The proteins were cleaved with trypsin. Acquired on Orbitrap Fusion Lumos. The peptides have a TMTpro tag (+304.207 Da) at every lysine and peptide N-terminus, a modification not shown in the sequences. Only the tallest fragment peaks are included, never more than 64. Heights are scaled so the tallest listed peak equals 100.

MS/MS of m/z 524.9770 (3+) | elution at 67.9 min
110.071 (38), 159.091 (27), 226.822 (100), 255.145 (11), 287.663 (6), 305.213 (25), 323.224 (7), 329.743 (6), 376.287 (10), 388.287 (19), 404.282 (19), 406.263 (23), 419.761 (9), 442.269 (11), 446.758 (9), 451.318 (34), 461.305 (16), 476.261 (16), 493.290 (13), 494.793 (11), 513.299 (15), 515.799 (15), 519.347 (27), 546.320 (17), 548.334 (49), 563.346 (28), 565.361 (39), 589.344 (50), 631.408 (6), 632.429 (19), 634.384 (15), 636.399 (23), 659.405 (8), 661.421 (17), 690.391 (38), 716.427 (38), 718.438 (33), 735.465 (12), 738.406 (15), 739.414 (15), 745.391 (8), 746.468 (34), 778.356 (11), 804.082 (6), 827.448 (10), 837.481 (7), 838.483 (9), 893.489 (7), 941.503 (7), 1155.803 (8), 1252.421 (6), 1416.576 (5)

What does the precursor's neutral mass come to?
That works out to 1571.909 Da: (m/z − 1.00728) × 3.

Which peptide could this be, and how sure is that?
{"TILNHTLGFPR": "99%"}

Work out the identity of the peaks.
- 476.261: y(4)+
- 589.344: y(5)+
- 690.391: y(6)+
- 827.448: y(7)+
- 941.503: y(8)+
- 406.263: b(1)+
- 519.347: b(2)+
- 632.429: b(3)+
- 746.468: b(4)+
- 442.269: b(5)++
- 255.145: y(2)-NH3+
- 110.071: imm(H)
- 305.213: cleaved tag

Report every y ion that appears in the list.
y4, y5, y6, y7 and y8.

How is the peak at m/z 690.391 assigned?
m/z 690.391 = y(6)+; the last 6 residues (TLGFPR), charge 1+.

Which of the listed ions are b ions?
b1, b2, b3, b4 and b5.

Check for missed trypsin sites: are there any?
None.